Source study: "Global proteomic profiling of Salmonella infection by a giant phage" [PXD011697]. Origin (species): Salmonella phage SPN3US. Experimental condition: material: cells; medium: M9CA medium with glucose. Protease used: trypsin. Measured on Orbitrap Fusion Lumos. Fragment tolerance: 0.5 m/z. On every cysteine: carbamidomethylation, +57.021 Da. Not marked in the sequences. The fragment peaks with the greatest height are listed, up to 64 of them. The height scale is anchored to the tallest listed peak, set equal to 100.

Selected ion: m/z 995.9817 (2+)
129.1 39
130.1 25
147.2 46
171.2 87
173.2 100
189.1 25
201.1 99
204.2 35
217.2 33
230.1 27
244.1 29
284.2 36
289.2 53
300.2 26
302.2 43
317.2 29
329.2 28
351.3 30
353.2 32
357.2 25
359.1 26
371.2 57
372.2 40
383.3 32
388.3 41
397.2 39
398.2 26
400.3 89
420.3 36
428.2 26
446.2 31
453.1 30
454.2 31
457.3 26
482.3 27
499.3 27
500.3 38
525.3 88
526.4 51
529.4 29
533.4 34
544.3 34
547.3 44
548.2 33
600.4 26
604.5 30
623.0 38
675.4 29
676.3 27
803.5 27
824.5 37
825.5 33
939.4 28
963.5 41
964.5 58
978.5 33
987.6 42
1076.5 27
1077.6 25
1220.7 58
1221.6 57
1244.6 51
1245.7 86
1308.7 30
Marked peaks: {"y1-18": 129.1, "y1": 147.2, "a2": 173.2, "b2": 201.1, "b3-18": 284.2, "y3": 289.2, "b3": 302.2, "b4-18": 371.2, "y4": 420.3, "b5-18": 500.3, "y5": 533.4, "a6": 547.3, "y6": 604.5, "y12^2": 623.0, "y7": 675.4, "y8": 803.5, "y9": 963.5, "y10": 1076.5, "y12": 1244.6}
Potential peptides:
1. SITSEGGDPALCQAALMAAK: 99%
Modifications: only the fixed ones
Chemical formula: C82H139N23O30S2
Precursor error: -0.6 ppm
Backbone bonds with an ion: 12 of 19